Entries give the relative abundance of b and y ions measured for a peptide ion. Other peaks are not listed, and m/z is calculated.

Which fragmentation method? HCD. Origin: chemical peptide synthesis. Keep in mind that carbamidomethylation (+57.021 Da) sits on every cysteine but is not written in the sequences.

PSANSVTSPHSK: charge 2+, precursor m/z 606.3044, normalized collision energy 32
147.113 8 y(1)
185.092 74 b(2)
234.145 31 y(2)
256.129 31 b(3)
370.172 41 b(4)
371.204 18 y(3)
457.204 15 b(5)
468.257 87 y(4)
478.743 10 y(9)++
489.736 13 b(10)++
514.262 8 y(10)++
533.252 15 b(11)++
555.289 33 y(5)
556.273 13 b(6)
557.778 8 y(11)++
656.336 100 y(6)
744.352 5 b(8)
755.405 49 y(7)
842.437 67 y(8)
956.480 54 y(9)
978.464 10 b(10)
1027.517 69 y(10)
1114.549 79 y(11)

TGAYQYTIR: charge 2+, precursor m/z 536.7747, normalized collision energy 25
159.076 60 b(2)
175.119 12 y(1)
230.114 70 b(3)
288.203 10 y(2)
340.690 5 y(5)++
389.251 26 y(3)
393.177 15 b(4)
422.222 27 y(6)++
457.740 11 y(7)++
486.251 6 y(8)++
521.235 9 b(5)
552.314 83 y(4)
680.373 100 y(5)
684.299 4 b(6)
785.346 2 b(7)
843.436 89 y(6)
898.430 1 b(8)
914.473 39 y(7)
971.495 21 y(8)

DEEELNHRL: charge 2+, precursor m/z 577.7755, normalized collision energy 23
245.077 59 b(2)
288.203 21 y(2)
374.119 36 b(3)
391.219 26 y(6)++
425.262 36 y(3)
455.741 100 y(7)++
503.162 53 b(4)
512.228 79 b(8)++
520.262 68 y(8)++
539.305 79 y(4)
616.246 18 b(5)
652.389 68 y(5)
730.289 4 b(6)
781.432 64 y(6)
867.348 16 b(7)
910.474 64 y(7)

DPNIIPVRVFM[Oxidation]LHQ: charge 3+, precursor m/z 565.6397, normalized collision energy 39
147.076 50 y(1)
213.087 35 b(2)
284.135 61 y(2)
327.130 55 b(3)
397.219 7 y(3)
440.214 15 b(4)
544.255 5 y(4)
571.811 100 y(9)++
628.353 31 y(10)++
684.895 7 y(11)++
691.323 3 y(5)
741.916 9 y(12)++
790.392 2 y(6)
1142.614 19 y(9)
1255.698 2 y(10)

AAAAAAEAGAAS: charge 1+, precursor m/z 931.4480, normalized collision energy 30
143.081 9 b(2)
214.119 26 b(3)
285.156 68 b(4)
356.193 100 b(5)
427.230 45 b(6)
556.273 87 b(7)
627.310 29 b(8)
684.331 96 b(9)
755.368 47 b(10)
826.405 18 b(11)

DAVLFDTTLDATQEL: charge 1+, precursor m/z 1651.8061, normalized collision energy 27
187.071 7 b(2)
286.140 54 b(3)
389.203 8 y(3)
399.224 74 b(4)
490.251 13 y(4)
546.292 66 b(5)
561.288 10 y(5)
661.319 46 b(6)
676.315 10 y(6)
762.367 82 b(7)
789.399 30 y(7)
863.415 87 b(8)
890.447 23 y(8)
976.499 69 b(9)
991.494 23 y(9)
1091.526 100 b(10)
1162.563 93 b(11)
1253.590 11 y(11)
1263.610 39 b(12)
1391.669 11 b(13)
1520.712 48 b(14)

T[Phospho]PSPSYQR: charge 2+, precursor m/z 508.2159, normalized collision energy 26
175.119 11 y(1)
279.074 22 b(2)
303.178 5 y(2)
325.666 33 y(5)++
366.106 5 b(3)
369.182 19 y(6)++
417.709 18 y(7)++
466.241 6 y(3)
553.273 18 y(4)
650.326 100 y(5)
737.358 34 y(6)
834.410 24 y(7)

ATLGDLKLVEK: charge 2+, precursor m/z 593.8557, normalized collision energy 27
147.113 16 y(1)
173.092 25 b(2)
276.155 14 y(2)
343.198 3 b(4)
365.247 2 y(6)++
375.224 7 y(3)
422.761 4 y(7)++
451.271 16 y(8)++
458.225 5 b(5)
488.308 9 y(4)
507.813 100 y(9)++
558.337 44 y(10)++
571.309 3 b(6)
616.403 12 y(5)
699.404 3 b(7)
729.487 17 y(6)
812.488 9 b(8)
844.514 15 y(7)
901.535 85 y(8)
911.556 15 b(9)
1014.619 45 y(9)
1040.599 13 b(10)
1115.667 2 y(10)

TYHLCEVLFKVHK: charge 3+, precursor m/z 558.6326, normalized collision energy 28
147.113 24 y(1)
256.171 1 y(4)++
265.118 15 b(2)
284.172 16 y(2)
329.705 9 y(5)++
338.150 1 b(5)++
383.240 13 y(3)
386.247 12 y(6)++
402.177 35 b(3)
402.671 16 b(6)++
435.782 15 y(7)++
452.205 12 b(7)++
508.747 4 b(8)++
511.335 17 y(4)
515.261 11 b(4)
580.318 17 y(9)++
636.860 43 y(10)++
658.404 49 y(5)
675.292 5 b(5)
705.390 100 y(11)++
764.392 23 b(12)++
771.488 33 y(6)
786.921 4 y(12)++
804.334 40 b(6)
870.556 5 y(7)
903.403 35 b(7)
999.599 4 y(8)
1016.487 11 b(8)
1159.629 4 y(9)
1163.555 4 b(9)